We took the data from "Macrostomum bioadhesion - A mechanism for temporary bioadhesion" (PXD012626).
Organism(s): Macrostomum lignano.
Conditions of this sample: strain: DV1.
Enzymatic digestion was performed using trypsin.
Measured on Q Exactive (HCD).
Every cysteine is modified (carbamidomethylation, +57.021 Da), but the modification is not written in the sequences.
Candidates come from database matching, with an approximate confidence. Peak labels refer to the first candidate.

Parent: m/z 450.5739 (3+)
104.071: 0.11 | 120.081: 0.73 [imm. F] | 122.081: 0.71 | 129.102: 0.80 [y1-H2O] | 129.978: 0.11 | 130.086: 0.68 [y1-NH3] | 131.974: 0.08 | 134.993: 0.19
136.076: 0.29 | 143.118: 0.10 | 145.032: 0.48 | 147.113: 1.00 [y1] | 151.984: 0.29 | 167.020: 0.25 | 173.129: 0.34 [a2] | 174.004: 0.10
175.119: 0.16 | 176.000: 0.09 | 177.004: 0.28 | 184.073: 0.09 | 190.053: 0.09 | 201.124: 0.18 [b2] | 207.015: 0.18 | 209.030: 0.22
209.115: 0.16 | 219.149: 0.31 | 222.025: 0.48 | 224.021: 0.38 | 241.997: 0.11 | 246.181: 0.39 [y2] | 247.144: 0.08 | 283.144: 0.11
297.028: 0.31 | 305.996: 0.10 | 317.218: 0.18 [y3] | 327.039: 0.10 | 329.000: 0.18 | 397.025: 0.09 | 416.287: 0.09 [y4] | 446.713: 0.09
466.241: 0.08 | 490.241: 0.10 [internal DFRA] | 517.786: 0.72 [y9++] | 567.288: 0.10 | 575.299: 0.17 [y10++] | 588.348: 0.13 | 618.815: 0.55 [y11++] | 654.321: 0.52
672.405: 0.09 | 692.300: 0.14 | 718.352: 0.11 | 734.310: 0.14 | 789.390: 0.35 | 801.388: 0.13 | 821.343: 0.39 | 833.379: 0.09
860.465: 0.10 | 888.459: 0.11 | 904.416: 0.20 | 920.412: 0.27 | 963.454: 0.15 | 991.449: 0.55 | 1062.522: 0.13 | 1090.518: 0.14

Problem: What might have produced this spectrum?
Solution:
* LSDFRADEVAVK [near certain]